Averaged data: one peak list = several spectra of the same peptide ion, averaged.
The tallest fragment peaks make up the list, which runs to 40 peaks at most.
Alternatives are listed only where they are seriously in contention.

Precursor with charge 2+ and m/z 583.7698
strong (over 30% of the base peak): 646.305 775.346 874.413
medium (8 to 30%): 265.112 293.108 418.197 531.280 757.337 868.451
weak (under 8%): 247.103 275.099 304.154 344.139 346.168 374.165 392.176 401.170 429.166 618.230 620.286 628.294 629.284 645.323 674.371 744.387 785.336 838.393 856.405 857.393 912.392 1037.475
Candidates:
* EYVEDINER [confident]
Modifications: none
Intensity explained: 88%
Fragment ions: a(2) (265.112), b(2)-H2O (275.099), b(2) (293.108), y(2) (304.154), internal VED (344.139), b(3)-H2O (374.165), b(3) (392.176), y(3)-NH3 (401.170), y(3) (418.197), y(4) (531.280), b(5)-H2O (618.230), y(5)-H2O (628.294), y(5)-NH3 (629.284), y(5) (646.305), y(6)-H2O (757.337), y(6) (775.346), y(7)-H2O (856.405), y(7)-NH3 (857.393), y(7) (874.413), y(8) (1037.475)

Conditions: Organism: Zea mays. The fragmentation method was CID.